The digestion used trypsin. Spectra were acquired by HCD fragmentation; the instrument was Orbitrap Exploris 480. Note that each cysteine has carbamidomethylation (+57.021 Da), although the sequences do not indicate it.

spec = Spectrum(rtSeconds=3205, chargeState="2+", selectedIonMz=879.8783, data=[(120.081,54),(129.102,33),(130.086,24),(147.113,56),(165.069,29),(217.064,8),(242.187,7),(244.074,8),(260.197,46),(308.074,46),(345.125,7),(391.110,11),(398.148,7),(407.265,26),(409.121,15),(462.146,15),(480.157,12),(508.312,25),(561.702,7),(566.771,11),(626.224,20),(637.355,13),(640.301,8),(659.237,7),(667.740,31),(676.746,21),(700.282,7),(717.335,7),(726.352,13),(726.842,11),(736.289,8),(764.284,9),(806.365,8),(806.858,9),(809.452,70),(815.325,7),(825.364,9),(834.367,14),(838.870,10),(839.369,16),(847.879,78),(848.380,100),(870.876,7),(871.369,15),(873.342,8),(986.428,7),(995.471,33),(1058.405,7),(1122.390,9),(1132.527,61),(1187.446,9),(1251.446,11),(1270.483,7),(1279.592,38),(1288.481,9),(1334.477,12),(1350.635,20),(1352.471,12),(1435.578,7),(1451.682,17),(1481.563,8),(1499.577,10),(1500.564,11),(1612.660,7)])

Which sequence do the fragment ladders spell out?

A precursor at m/z 879.8783 with charge 2+ means a neutral mass of 1757.742 Da.

From a start of water plus a proton (19.018), the y ions read from the C-terminal end:
y1 147.113: +128.095 = K
y2 260.197: +113.084 = L/I
y3 407.265: +147.068 = F
y4 508.312: +101.047 = T
y5 637.355: +129.043 = E
y 995.471: +358.116 = a gap, left open
y 1132.527: +137.056 = H
y 1279.592: +147.065 = F
y 1350.635: +71.043 = A
y 1451.682: +101.047 = T
Going from the last y ion to the whole peptide (MH+): 307.07 = possibly C(+57.02) + M(+15.99) (order not shown)

Beginning at a proton (1.007), read the b ions from the N-terminus:
b2 308.074: +307.067 = possibly C(+57.02) + M(+15.99) (order not shown)
b3 409.121: +101.047 = T
b4 480.157: +71.036 = A
b6 764.284: +284.127 = possibly F + H (order not shown)
b 1122.390: +358.106 = a gap, left open
b 1251.446: +129.056 = E

What the steps support is (307.067 Da)TAFH(358.106 Da)ETFLK; they leave the rest open. L stands for leucine or isoleucine, which have the same mass.

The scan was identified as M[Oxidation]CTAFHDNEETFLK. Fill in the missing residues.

- M[Oxidation]C[Carbamidomethyl]: calculated 307.066, observed 307.067
- DNE: calculated 358.112, observed 358.106
The peptide's calculated mass is 1757.739 Da.

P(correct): 0.99
Explained peaks:
ion	m/z
Imm-F	120.081
y1-H2O	129.102
y1-NH3	130.086
y1	147.113
y2-H2O	242.187
b2-CH4SO	244.074
y2	260.197
b2	308.074
b3-CH4SO	345.125
b3-H2O	391.110
y3	407.265
b3	409.121
b4-H2O	462.146
b4	480.157
y4	508.312
b9^2+	561.702
y9^2+	566.771
b10^2+	626.224
y5	637.355
y10^2+	640.301
b11-H2O^2+	667.740
b11^2+	676.746
b6-CH4SO	700.282
y12-H2O^2+	717.335
y12^2+	726.352
a6	736.289
b6	764.284
y13^2+	806.365
precursor-CH4SO^2+	847.879
precursor-CH4SO^2+ iso1	848.380
precursor-H2O^2+	870.876
precursor-NH3^2+	871.369
y8	995.471
b9-CH4SO	1058.405
b9	1122.390
y9	1132.527
b10-CH4SO	1187.446
b10	1251.446
y10	1279.592
b11-CH4SO	1288.481
b11-H2O	1334.477
y11	1350.635
y12	1451.682
b12-H2O	1481.563